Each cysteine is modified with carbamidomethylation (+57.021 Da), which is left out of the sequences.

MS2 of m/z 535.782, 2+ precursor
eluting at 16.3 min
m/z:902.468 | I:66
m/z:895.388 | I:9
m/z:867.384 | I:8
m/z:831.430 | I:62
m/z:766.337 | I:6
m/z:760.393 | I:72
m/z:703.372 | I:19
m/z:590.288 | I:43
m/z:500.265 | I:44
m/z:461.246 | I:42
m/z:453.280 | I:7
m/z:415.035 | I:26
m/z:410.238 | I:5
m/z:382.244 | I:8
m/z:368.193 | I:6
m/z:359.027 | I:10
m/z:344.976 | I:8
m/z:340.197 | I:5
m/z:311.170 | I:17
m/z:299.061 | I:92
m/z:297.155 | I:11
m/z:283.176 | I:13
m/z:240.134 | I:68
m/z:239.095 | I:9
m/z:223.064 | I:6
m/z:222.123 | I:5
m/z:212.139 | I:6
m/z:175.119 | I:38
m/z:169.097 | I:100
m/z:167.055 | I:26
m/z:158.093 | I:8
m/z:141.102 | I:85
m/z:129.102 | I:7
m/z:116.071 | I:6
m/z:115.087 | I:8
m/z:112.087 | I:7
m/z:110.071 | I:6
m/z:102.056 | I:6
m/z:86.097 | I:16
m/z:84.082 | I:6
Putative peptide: APAAGLEGATGR
ID confidence: very high
Also possible: none found
PTMs: none | Molecular formula: C44H75N15O16 | Source protein: ATP synthase subunit beta (atpD, Q9A2V9) | Location: 55-66 | Observed mass: 1069.549 Da
Fragment matches: y1+ at 175.12 | y5+ at 461.25 | y6+ at 590.29 | y7+ at 703.37 | y8+ at 760.39 | y9+ at 831.43 | y10+ at 902.47 | y11++ at 500.27 | b2+ at 169.10 | b3+ at 240.13 | b4+ at 311.17 | b5+ at 368.19 | y1-NH3+ at 158.09 | b3-H2O+ at 222.12 | a2+ at 141.10 | a3+ at 212.14 | a4+ at 283.18 | a5+ at 340.20 | int(PAAG) at 297.16 | int(PAAGL) at 410.24 | immonium L/I at 86.10 | immonium E at 102.06 | immonium R-NH3 at 112.09

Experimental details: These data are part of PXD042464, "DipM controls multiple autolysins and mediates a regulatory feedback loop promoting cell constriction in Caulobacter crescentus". Species of origin: Caulobacter vibrioides. Sample conditions: strain: NA1000 derivative; material: cells; extract: anti-FLAG co-immunoprecipitation after formaldehyde crosslinking. The protein sample was treated with trypsin for digestion. Acquired on Q Exactive Plus with HCD.